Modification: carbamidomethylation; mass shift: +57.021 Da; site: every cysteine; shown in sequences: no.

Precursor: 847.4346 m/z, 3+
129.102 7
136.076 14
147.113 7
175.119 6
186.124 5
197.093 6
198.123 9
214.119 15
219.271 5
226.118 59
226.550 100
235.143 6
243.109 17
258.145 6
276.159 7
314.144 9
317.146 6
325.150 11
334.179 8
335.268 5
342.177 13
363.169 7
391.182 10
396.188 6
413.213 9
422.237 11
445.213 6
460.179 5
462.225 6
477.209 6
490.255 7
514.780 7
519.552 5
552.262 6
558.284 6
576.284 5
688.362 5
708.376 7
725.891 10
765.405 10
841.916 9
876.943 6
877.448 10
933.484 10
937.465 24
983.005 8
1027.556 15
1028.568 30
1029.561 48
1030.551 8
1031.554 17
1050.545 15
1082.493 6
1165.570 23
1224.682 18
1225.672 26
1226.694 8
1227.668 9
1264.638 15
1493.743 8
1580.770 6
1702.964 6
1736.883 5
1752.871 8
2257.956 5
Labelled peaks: 147.113 = y1, 276.159 = y2, 391.182 = y3, 490.255 = y4, 765.405 = y6, 937.465 = y8, 1050.545 = y9, 1165.570 = y10, 1264.638 = y11, 1493.743 = y13, 1580.770 = y14, 1752.871 = y16, 876.943 = y16 2+, 933.484 = y17 2+, 983.005 = y18 2+, 214.119 = b2, 342.177 = b3, 413.213 = b4, 576.284 = b5, 129.102 = y1-H2O, 258.145 = y2-H2O, 197.093 = b2-NH3, 325.150 = b3-NH3, 396.188 = b4-NH3, 186.124 = a2, 314.144 = internal NQA, 317.146 = internal STQ, 363.169 = internal QAY, 477.209 = internal NQAY, 136.076 = immonium Y, 877.448 = y16 2+ M+1
Call: VNQAYVIATSTQVDLGDFKVDEK, probability 0.99
Error: +0.5 ppm
From protein: 60S ribosomal protein L6 (FOMPIDRAFT_1022302, S8EKC1)
Location: 137-159
Observed mass: 2539.282 Da
Order not shown by the fragments: V1-N2, A8-T9, T11-Q12, G16-D17, F18-K19

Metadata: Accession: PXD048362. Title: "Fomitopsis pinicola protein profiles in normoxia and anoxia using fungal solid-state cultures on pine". Taxonomy: Fomitopsis pinicola. The proteins underwent trypsin digestion. Measured on Orbitrap Exploris 480.